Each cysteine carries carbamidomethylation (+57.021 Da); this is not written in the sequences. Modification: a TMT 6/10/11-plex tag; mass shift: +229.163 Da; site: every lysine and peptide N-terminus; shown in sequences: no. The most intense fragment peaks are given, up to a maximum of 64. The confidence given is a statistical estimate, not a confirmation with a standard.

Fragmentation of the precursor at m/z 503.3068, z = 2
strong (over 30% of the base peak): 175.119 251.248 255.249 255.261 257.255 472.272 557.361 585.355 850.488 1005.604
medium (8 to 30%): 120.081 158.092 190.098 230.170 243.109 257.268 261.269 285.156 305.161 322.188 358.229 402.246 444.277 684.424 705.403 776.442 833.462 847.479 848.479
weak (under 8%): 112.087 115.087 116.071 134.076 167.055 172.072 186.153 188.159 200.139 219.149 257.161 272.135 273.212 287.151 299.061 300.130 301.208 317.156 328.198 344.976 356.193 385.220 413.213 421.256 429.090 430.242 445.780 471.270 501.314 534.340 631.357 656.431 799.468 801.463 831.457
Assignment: AGNIVFR
Confidence in the match: 0.99
Mods: only the fixed ones
Precursor error: +2.0 ppm
Explained intensity: 47%
Bonds covered: 6 of 6
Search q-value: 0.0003
Neutral mass: 1004.599 Da
Residues the ladder does not order: none
Ion assignments:
175.119,y_1
322.188,y_2
421.256,y_3
534.340,y_4
705.403,y_6
301.208,b_1
358.229,b_2
472.272,b_3
585.355,b_4
684.424,b_5
158.092,y_1-NH3
305.161,y_2-NH3
631.357,y_5-NH3
273.212,a_1
444.277,a_3
557.361,a_4
656.431,a_5
1005.604,precursor
285.156,internal GNI
112.087,imm R-NH3
120.081,imm F
230.170,cleaved tag

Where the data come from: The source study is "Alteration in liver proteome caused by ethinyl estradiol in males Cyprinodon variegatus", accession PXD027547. The sample was sourced from Cyprinodon variegatus. Conditions of this sample: run type: fraction series; material: liver; sex: male; TMT mix: 5 ethinyl estradiol 100 ng/L pools and 5 solvent control (DMSO) pools; time: 7 days exposure. For digestion, trypsin was used. Measurements were performed with LTQ Orbitrap Elite as the instrument.